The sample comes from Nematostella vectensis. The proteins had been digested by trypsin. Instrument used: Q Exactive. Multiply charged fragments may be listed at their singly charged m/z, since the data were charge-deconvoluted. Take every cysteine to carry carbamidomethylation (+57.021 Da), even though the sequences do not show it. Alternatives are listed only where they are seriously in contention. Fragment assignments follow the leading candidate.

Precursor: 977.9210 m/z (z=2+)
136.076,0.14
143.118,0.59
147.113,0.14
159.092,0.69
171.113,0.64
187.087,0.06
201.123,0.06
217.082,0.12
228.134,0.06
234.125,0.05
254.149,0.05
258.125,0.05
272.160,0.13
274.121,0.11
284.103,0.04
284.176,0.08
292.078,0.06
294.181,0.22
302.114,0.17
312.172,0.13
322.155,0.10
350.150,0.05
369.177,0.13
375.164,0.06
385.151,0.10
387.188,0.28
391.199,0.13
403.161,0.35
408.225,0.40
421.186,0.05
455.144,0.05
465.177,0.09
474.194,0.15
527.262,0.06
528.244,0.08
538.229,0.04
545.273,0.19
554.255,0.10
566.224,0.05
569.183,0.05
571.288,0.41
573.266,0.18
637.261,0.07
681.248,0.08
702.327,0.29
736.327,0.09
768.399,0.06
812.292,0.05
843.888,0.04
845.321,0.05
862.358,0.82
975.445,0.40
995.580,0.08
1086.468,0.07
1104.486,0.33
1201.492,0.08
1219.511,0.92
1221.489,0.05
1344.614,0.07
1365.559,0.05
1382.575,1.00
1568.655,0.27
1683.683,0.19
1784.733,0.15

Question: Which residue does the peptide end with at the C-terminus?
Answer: Lysine (K)

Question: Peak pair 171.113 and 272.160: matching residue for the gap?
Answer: Taking the difference yields 101.047, in agreement with threonine (T), residue mass 101.048.

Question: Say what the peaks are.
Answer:
  147.113 y1 +K
  294.181 y2 +F
  408.225 y3 +N
  571.288 y4 +Y
  702.327 y5 +M
  862.358 y6 +C
  975.445 y7 +I
  1104.486 y8 +E
  1219.511 y9 +D
  1382.575 y10 +Y
  1568.655 y11 +W
  1683.683 y12 +D
  1784.733 y13 +T
  171.113 b2 +AV
  272.160 b3 +T
  387.188 b4 +D
  573.266 b5 +W
  736.327 b6 +Y
  391.199 y3-NH3
  554.255 y4-NH3
  1086.468 y8-H2O
  1201.492 y9-H2O
  1365.559 y10-NH3
  254.149 b3-H2O
  369.177 b4-H2O
  143.118 a2
  545.273 a5
  201.123 VT internal
  217.082 TD internal
  274.121 IC internal
  292.078 CM internal
  302.114 DW internal
  322.155 WY-CO internal
  350.150 WY internal
  385.151 TDW-H2O internal
  403.161 TDW internal
  455.144 CMY internal
  465.177 DWY internal
  566.224 TDWY internal
  569.183 CMYN internal
  136.076 Y immonium
  159.092 W immonium

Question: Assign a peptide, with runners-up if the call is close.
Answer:
1. AVTDWYDEICMYNFK (very high)

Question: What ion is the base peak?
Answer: The peak at m/z 1382.575 is assigned to y10, which represents the last 10 residues (YDEICMYNFK), charge 1+.

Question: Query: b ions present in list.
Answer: b2, b3, b4, b5 and b6.